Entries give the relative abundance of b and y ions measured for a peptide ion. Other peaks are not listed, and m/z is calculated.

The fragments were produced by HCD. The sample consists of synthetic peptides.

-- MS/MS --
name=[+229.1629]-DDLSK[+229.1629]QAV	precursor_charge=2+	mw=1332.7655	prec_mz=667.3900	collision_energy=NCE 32
345.197 <26> b1
460.224 <70> b2
495.295 <5> y7 2+
509.303 <34> b5 2+
573.332 <77> b6 2+
608.851 <100> b7 2+
660.340 <8> b4
674.440 <10> y4
761.472 <18> y5
874.556 <39> y6
989.583 <20> y7

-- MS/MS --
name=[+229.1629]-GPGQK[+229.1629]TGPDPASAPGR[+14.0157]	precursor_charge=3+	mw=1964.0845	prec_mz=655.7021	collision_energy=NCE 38
172.108 <5> y3 2+
189.135 <5> y1
287.192 <5> b1
343.209 <4> y3
414.246 <2> y4
441.266 <1> b3
463.795 <5> b5 2+
501.278 <2> y5
514.319 <6> b6 2+
542.829 <7> b7 2+
569.324 <2> b4
648.869 <100> b9 2+
669.368 <74> y7
732.914 <3> b11 2+
762.920 <2> y13 2+
776.430 <3> b12 2+
811.949 <4> b13 2+
839.957 <4> y15 2+
881.448 <2> y9
888.986 <2> b15 2+
938.469 <3> y10
1039.517 <2> y11

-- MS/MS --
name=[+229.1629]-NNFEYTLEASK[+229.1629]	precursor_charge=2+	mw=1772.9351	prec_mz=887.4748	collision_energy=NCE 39
344.213 <56> b1
376.276 <100> y1
458.256 <60> b2
463.308 <47> y2
534.345 <54> y3
605.324 <37> b3
663.387 <34> y4
734.367 <70> b4
776.472 <21> y5
877.519 <22> y6
897.430 <30> b5
998.478 <23> b6
1040.583 <17> y7
1111.562 <10> b7
1169.625 <8> y8
1240.605 <16> b8
1311.642 <6> b9
1316.694 <3> y9
1398.674 <2> b10
1430.736 <3> y10

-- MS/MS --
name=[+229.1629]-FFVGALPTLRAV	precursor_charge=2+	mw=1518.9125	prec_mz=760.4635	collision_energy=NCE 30
118.086 <1> y1
189.123 <4> y2
345.224 <9> y3
377.239 <100> b1
458.309 <5> y4
524.307 <67> b2
623.375 <47> b3
656.409 <34> y6
666.406 <13> b10 2+
680.397 <18> b4
751.434 <50> b5
769.493 <14> y7
840.530 <7> y8
864.518 <52> b6
897.552 <42> y9
996.620 <18> y10
1062.619 <5> b8
1143.688 <16> y11

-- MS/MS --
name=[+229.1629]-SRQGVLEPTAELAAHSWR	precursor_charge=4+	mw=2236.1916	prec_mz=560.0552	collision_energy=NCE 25
175.119 <4> y1
237.155 <1> b2 2+
293.148 <17> y4 2+
328.667 <12> y5 2+
361.198 <3> y2
364.185 <12> y6 2+
420.727 <16> y7 2+
435.772 <1> b6 2+
448.230 <16> y3
485.249 <4> y8 2+
500.293 <14> b7 2+
520.767 <2> y9 2+
548.819 <3> b8 2+
585.289 <31> y4
597.330 <8> b15 3+
599.343 <17> b9 2+
619.817 <5> y11 2+
626.341 <6> b16 3+
634.862 <31> b10 2+
656.326 <29> y5
688.367 <1> b17 3+
699.383 <100> b11 2+
727.363 <28> y6
740.881 <1> y13 2+
755.925 <25> b12 2+
757.452 <2> b5
791.444 <19> b13 2+
826.962 <19> b14 2+
840.448 <7> y7
969.490 <3> y8
999.578 <1> b7
1040.527 <1> y9

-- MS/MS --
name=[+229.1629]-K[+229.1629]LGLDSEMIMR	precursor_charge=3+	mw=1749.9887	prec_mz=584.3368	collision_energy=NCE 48
175.119 <100> y1
294.218 <21> b1 2+
306.159 <15> y2
350.760 <9> b2 2+
379.270 <24> b3 2+
419.243 <8> y3
435.812 <9> b4 2+
493.326 <94> b5 2+
536.842 <35> b6 2+
550.284 <22> y4
601.363 <46> b7 2+
666.883 <3> b8 2+
679.327 <3> y5
757.534 <3> b3
766.359 <31> y6
881.386 <6> y7
985.645 <4> b5
1051.491 <4> y9
1072.677 <2> b6
1164.575 <6> y10
1201.719 <2> b7

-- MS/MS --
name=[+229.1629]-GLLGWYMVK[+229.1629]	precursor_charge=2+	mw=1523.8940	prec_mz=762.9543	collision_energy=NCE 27
287.192 <23> b1
376.276 <100> y1
400.276 <68> b2
475.344 <30> y2
513.360 <87> b3
570.381 <31> b4
606.385 <51> y3
756.461 <66> b5
769.448 <60> y4
919.524 <35> b6
955.527 <21> y5
1012.549 <59> y6
1050.564 <25> b7
1125.633 <40> y7
1149.633 <36> b8

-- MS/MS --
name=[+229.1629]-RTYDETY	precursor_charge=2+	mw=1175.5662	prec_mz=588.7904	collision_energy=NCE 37
182.081 <20> y1
283.129 <12> y2
383.208 <100> b4 2+
386.271 <3> b1
447.730 <28> b5 2+
498.253 <10> b6 2+
650.382 <3> b3
765.409 <22> b4
894.452 <10> b5
995.500 <3> b6